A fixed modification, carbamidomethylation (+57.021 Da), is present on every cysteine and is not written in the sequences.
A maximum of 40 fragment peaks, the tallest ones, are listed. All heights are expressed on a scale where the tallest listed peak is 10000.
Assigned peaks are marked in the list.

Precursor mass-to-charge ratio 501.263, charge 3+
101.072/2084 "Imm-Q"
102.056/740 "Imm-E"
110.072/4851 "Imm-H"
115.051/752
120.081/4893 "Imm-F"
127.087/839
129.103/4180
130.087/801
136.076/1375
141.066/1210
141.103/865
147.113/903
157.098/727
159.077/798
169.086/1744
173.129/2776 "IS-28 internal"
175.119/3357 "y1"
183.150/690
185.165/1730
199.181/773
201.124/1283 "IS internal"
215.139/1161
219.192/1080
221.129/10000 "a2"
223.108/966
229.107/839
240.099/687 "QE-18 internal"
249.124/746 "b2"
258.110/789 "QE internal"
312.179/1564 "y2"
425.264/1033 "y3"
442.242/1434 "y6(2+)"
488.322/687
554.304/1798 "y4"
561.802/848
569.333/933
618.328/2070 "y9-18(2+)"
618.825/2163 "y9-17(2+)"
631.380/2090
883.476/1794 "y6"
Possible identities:
1. TFQEISK[GG]ELHR (confident)
Modifications: a diglycine remnant of ubiquitin on K7 | Formula: C65H104N20O21 | Calculated mass: 1500.7685 Da | Intensity explained: 63% | Bonds covered: 6 of 10 | Organism: Homo sapiens | Measured neutral mass: 1500.767 Da | Residues the ladder does not order: T1-F2, Q3-I5, S6-K7

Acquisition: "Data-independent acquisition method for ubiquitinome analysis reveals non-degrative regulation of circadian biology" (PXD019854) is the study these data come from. The sample was obtained from Homo sapiens. Enzyme: trypsin. Fragmentation: HCD; instrument: Q Exactive.